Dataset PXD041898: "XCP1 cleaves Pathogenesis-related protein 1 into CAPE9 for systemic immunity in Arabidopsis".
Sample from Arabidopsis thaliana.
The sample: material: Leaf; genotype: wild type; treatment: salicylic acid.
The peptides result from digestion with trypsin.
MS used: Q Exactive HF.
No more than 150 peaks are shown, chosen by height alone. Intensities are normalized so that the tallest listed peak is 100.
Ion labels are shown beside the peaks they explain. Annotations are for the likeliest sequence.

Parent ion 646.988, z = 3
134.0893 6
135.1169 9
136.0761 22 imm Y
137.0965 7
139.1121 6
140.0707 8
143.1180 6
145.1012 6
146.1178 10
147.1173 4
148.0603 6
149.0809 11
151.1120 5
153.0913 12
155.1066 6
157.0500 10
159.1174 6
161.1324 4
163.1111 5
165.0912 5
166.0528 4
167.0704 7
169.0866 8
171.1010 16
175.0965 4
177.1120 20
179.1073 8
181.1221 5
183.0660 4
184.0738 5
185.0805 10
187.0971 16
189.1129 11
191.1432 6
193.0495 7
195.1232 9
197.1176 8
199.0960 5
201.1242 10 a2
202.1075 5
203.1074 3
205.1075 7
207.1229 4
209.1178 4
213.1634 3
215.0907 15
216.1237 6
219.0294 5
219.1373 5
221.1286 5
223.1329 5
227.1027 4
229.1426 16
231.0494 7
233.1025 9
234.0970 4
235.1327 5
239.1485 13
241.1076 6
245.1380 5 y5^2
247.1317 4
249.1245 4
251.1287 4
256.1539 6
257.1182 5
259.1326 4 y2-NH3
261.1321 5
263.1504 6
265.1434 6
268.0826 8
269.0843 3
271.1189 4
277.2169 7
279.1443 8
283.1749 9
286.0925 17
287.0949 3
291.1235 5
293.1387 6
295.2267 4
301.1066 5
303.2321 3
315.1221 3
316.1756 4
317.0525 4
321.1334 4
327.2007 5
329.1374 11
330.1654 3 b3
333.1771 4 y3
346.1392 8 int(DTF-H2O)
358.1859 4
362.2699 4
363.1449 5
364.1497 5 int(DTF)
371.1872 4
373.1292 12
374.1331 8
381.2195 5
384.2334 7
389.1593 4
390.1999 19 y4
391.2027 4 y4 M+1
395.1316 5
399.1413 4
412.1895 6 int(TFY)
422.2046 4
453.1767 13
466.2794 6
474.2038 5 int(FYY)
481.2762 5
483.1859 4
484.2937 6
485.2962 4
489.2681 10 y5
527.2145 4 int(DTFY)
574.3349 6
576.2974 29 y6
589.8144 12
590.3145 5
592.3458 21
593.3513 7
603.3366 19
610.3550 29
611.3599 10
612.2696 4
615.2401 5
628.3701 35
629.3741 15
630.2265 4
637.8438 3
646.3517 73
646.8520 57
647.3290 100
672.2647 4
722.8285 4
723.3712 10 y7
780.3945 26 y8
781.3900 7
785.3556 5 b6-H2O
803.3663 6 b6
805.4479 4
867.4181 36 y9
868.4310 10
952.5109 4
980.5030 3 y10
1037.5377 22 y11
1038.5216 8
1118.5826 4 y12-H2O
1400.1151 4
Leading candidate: IDTFYYVGLSGFSVGGEK
Match confidence: 0.90
Modified residues: none | Chemical formula: C91H131N19O28 | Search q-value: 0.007 | Observed mass: 1937.942 Da